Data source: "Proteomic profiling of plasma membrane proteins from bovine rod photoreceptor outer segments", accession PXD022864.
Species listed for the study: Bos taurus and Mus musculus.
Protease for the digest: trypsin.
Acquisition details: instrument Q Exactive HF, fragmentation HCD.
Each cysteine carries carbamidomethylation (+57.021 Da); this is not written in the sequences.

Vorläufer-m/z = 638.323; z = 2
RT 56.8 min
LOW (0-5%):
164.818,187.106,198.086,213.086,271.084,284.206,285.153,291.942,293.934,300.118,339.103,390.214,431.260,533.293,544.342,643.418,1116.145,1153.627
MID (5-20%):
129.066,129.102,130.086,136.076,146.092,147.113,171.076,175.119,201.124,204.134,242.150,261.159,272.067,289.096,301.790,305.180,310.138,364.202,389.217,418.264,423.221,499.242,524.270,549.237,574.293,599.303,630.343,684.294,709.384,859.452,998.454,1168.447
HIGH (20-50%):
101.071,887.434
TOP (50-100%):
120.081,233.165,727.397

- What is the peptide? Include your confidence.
  FLQCPPDLTGK
Confidence: 99%

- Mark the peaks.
  Q immonium	101.071
F immonium	120.081
y1-18	129.102
y1-17	130.086
y1	147.113
y2-17	187.106
y2	204.134
int PD	213.086
a2	233.165
int LQ	242.150
b2	261.159
int QC	289.096
y3	305.180
int PPD	310.138
y7(2+)	364.202
b3	389.217
y4	418.264
int PPDL	423.221
y9-18(2+)	499.242
int PPDLT	524.270
y5	533.293
y6	630.343
y7-18	709.384
y7	727.397
y8	887.434
y9-17	998.454